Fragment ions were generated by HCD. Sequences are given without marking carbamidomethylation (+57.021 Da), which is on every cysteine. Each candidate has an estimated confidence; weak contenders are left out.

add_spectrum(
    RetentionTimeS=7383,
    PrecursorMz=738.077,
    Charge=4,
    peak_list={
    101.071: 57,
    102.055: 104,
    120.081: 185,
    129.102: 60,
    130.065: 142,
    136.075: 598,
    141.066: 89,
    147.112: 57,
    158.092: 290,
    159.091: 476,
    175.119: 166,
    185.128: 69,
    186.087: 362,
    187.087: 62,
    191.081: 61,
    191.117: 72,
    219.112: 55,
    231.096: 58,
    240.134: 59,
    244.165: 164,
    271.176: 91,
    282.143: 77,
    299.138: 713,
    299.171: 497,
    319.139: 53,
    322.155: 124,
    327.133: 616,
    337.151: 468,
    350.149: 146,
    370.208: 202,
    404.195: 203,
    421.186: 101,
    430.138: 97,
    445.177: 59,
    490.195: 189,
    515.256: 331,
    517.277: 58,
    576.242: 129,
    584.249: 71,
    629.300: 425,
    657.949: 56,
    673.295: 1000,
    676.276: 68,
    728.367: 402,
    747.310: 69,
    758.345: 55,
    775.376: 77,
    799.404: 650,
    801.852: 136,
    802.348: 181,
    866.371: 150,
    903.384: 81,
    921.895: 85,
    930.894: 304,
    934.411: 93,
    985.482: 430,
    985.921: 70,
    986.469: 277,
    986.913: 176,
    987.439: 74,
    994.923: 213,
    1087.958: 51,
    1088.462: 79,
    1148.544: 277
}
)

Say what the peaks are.
| m/z | ion |
|---|---|
| 101.071 | Q immonium |
| 102.055 | E immonium |
| 120.081 | F immonium |
| 129.102 | y1-H2O |
| 147.112 | y1 |
| 158.092 | a2 |
| 159.091 | W immonium |
| 185.128 | internal-AL |
| 186.087 | b2 |
| 191.117 | internal-AF-CO |
| 219.112 | internal-AF |
| 231.096 | internal-ET |
| 244.165 | y2 |
| 271.176 | a3 |
| 282.143 | b3-NH3 |
| 299.171 | b3 |
| 319.139 | internal-FGN |
| 337.151 | y6^2 |
| 370.208 | b4 |
| 404.195 | y3 |
| 430.138 | internal-PGDC |
| 517.277 | b5 |
| 576.242 | y5 |
| 673.295 | y6 |
| 758.345 | b8-NH3 |
| 775.376 | b8 |
| 801.852 | y15^2 |
| 802.348 | y15^2 iso1 |
| 866.371 | y16^2 |
| 903.384 | y8 |
| 921.895 | y17-H2O^2 |
| 930.894 | y17^2 |
| 985.921 | y18-H2O^2 |
| 994.923 | y18^2 |
| 1087.958 | y19^2 |
| 1088.462 | y19^2 iso1 |

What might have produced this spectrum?
NALAFGNSWQEETRPGCGATEPGDCPK, 99%

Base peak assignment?
m/z 673.295 is y6: the last 6 residues (PGDCPK), charge 1+.

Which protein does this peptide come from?
IgGFc-binding protein (FCGBP, Q9Y6R7), residues 1024 to 1050.

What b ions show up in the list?
b2, b3, b4, b5 and b8.

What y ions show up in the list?
y1, y2, y3, y5, y6, y8, y15, y16, y17, y18 and y19.